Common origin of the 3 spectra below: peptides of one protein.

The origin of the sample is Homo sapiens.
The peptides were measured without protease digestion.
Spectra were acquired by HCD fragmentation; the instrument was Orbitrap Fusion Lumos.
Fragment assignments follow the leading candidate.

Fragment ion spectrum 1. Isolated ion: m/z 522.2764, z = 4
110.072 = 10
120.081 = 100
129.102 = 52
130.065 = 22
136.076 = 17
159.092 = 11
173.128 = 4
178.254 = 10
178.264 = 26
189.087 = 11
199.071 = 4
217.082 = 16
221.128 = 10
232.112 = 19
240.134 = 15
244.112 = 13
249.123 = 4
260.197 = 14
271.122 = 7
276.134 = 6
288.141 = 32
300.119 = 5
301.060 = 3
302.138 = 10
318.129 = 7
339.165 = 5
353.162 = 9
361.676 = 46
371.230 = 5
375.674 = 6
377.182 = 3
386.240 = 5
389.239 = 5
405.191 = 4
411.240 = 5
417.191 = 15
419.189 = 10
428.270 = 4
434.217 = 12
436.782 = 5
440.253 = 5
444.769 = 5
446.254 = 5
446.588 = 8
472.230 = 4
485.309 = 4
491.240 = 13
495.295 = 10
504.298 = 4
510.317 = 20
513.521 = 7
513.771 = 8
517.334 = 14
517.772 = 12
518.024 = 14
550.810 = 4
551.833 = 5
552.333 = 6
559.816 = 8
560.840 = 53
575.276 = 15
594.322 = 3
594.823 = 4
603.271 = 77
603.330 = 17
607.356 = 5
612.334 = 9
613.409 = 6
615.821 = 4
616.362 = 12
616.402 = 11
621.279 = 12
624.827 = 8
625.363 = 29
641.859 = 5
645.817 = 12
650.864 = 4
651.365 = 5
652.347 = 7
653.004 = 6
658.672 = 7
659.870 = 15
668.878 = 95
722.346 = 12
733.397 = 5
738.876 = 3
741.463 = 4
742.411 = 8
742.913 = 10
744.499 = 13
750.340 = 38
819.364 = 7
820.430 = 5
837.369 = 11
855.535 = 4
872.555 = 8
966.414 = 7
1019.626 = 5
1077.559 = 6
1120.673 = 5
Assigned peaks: 120.081 imm(F); 159.092 imm(W); 189.087 internal-SE-CO; 199.071 internal-SE-H2O; 217.082 internal-SE; 221.128 internal-TF-CO; 249.123 internal-TF; 260.197 y2; 271.122 b2-NH3; 276.134 internal-FQ; 300.119 internal-SET-H2O; 302.138 b4++; 318.129 internal-SET; 371.230 y3-H2O; 375.674 b5++; 377.182 internal-TFQ; 386.240 internal-KEK; 389.239 y3; 417.191 b3; 419.189 b6++; 428.270 y7-NH3++; 436.782 y7++; 446.254 y11+++; 472.230 internal-REW; 485.309 internal-KVKE; 510.317 y8++; 517.334 y4; 517.772 precursor-H2O++++; 518.024 precursor-NH3++++; 551.833 y9-H2O++; 552.333 y9-H2O++ M+1; 560.840 y9++; 575.276 a4; 603.271 b4; 616.362 y10-H2O++; 616.402 y5; 625.363 y10++; 652.347 y15+++; 659.870 y11-H2O++; 668.878 y11++; 722.346 a5; 742.411 y12++; 742.913 y12++ M+1; 744.499 y6; 750.340 b5; 819.364 b6-H2O; 837.369 b6; 855.535 y7-NH3; 872.555 y7; 966.414 b7; 1019.626 y8; 1120.673 y9
Sequence: MREWFSETFQKVKEKL
How sure: confident, 99%

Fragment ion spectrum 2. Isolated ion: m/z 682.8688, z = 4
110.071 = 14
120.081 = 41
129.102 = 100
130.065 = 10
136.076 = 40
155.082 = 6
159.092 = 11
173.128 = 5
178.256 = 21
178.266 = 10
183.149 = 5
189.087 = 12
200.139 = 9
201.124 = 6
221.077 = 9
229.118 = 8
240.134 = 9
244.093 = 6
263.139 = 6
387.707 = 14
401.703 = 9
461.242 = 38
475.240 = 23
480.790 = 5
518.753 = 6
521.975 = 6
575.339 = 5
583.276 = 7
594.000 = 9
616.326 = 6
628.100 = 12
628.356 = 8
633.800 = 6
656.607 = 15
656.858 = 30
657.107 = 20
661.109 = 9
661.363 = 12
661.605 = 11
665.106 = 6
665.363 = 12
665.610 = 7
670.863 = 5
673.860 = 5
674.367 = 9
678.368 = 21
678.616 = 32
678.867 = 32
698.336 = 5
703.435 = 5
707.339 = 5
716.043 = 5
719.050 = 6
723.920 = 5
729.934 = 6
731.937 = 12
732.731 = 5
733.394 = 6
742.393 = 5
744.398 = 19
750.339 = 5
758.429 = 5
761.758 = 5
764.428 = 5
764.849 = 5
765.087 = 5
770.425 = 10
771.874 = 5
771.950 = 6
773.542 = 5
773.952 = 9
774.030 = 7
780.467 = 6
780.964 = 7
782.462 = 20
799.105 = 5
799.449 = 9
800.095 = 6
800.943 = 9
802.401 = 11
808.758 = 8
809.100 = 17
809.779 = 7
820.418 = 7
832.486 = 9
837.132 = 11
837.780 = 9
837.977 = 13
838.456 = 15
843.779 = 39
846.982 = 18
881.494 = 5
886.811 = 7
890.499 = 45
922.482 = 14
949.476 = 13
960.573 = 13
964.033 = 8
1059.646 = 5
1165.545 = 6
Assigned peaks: 120.081 imm(F); 159.092 imm(W); 200.139 b2; 221.077 y2; 401.703 b6++; 475.240 b7++; 480.790 y8++; 518.753 b8++; 521.975 y13+++; 575.339 y5; 583.276 b9++; 594.000 y15+++; 616.326 b5; 633.800 b10++; 665.106 y21++++; 665.363 y21++++ M+1; 665.610 y21++++ M+2; 678.368 precursor-H2O++++; 678.616 precursor-NH3++++; 678.867 precursor-NH3++++ M+1; 698.336 b11-H2O++; 703.435 y6; 707.339 b11++; 731.937 y12++; 773.952 y13-NH3++; 782.462 y13++; 799.105 b19+++; 800.095 y19+++; 802.401 b6; 832.486 y7; 837.977 y14-H2O++; 838.456 y14-NH3++; 843.779 y20+++; 846.982 y14++; 881.494 y15-H2O++; 890.499 y15++; 949.476 b7; 960.573 y8; 964.033 y16++; 1059.646 y9; 1165.545 b9
Sequence: AKMREWFSETFQKVKEKLKIDS
How sure: confident, 99%

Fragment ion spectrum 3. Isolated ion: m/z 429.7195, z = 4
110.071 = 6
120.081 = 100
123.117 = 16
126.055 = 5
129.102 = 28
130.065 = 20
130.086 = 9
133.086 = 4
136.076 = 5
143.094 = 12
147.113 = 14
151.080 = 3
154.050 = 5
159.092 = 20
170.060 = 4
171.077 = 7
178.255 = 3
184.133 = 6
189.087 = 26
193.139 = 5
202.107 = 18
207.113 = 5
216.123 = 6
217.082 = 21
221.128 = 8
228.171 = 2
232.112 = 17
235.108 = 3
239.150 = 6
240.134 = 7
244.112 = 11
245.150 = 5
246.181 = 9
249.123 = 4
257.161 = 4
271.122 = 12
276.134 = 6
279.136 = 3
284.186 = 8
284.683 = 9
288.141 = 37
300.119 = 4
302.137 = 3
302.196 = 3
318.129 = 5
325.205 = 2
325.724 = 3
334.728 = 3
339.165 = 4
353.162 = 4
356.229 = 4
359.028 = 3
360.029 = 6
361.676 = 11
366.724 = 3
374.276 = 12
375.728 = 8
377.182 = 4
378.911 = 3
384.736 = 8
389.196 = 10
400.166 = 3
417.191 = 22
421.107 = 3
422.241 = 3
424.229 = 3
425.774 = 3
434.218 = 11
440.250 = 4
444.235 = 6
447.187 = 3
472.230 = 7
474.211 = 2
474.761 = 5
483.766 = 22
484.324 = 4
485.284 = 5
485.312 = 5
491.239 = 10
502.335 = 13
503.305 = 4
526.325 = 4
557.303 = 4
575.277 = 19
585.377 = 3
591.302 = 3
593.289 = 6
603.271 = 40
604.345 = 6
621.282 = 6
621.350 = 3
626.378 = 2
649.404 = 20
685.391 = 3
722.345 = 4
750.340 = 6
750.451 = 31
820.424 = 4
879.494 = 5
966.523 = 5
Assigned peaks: 120.081 imm(F); 129.102 y1-H2O; 130.086 y1-NH3; 147.113 y1; 159.092 imm(W); 189.087 internal-SE-CO; 207.113 internal-FS-CO; 217.082 internal-SE; 221.128 internal-TF-CO; 228.171 y2-H2O; 235.108 internal-FS; 246.181 y2; 249.123 internal-TF; 257.161 internal-QK; 271.122 b2-NH3; 276.134 internal-FQ; 300.119 internal-SET-H2O; 302.137 b4++; 318.129 internal-SET; 325.205 y5++; 356.229 internal-QKV; 366.724 y6-H2O++; 374.276 y3; 375.728 y6++; 377.182 internal-TFQ; 389.196 a3; 400.166 b3-NH3; 417.191 b3; 440.250 y7++; 472.230 internal-REW; 474.761 y8-H2O++; 483.766 y8++; 484.324 y4-H2O; 485.312 y4-NH3; 502.335 y4; 557.303 y9++; 575.277 a4; 603.271 b4; 649.404 y5; 722.345 a5; 750.340 b5; 750.451 y6; 879.494 y7; 966.523 y8
Sequence: MREWFSETFQKVK
How sure: confident, 99%

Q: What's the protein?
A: Apolipoprotein C-I (APOC1, P02654).

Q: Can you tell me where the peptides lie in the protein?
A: AKMREWFSETFQKVKEKLKIDS (62-83), MREWFSETFQKVK (64-76), MREWFSETFQKVKEKL (64-79).

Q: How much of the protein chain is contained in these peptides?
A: Coverage: 22 of 83 residues, 27%.